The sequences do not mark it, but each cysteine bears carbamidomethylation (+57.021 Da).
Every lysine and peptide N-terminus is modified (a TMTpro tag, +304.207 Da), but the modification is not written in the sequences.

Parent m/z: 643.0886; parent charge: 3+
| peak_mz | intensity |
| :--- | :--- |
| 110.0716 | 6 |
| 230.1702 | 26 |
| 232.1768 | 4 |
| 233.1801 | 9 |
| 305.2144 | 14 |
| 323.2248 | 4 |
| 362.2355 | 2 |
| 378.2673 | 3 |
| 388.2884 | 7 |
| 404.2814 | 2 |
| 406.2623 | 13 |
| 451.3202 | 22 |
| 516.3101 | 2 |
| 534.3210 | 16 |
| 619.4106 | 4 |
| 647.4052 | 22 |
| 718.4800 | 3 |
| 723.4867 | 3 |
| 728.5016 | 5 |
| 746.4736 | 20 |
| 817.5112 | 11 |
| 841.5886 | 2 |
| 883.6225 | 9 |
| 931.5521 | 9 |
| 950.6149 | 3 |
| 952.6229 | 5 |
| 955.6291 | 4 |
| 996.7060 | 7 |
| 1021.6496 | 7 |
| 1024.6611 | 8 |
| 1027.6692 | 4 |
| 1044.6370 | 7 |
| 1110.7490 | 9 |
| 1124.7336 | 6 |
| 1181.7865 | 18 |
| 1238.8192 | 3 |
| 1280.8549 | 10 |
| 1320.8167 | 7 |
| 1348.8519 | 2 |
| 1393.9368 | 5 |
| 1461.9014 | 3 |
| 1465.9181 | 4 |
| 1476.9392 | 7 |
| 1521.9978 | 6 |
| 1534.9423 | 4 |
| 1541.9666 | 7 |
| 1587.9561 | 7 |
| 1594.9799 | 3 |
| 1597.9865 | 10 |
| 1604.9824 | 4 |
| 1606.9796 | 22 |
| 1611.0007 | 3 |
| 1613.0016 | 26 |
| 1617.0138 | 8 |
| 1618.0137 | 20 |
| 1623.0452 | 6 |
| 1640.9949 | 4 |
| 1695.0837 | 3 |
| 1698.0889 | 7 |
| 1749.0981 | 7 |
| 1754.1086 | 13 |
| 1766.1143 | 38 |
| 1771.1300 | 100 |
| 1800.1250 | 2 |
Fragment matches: 451.3202 y1 +K, 883.6225 y2 +K, 996.7060 y3 +L, 1110.7490 y4 +N, 1181.7865 y5 +A, 1280.8549 y6 +V, 1393.9368 y7 +L, 1521.9978 y8 +Q, 406.2623 b1 +T, 534.3210 b2 +Q, 647.4052 b3 +L, 746.4736 b4 +V, 817.5112 b5 +A, 931.5521 b6 +N, 1044.6370 b7 +L, 1476.9392 b8 +K, 516.3101 b2-H2O, 378.2673 a1, 619.4106 a3, 718.4800 a4, 305.2144 cleaved tag
What it could be:
1. TQLVANLKK | almost certain
Modified residues: only the fixed ones; Formula: C69[13C]21H158N16[15N]6O22; Calculated monoisotopic mass: 1926.2448 Da; Bonds covered: 8 of 8; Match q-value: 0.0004; Organism: Python bivittatus; Neutral mass: 1926.244 Da

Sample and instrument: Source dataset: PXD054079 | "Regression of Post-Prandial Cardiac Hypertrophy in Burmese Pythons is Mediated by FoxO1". Taxon: Python bivittatus. Sample details: material: heart ventricle tissue; mixed: pooled feeding timepoints (TMT multiplex). The proteins underwent trypsin digestion. Data were collected on Q Exactive HF-X. Charge deconvolution was applied to those fragments whose charge was readable.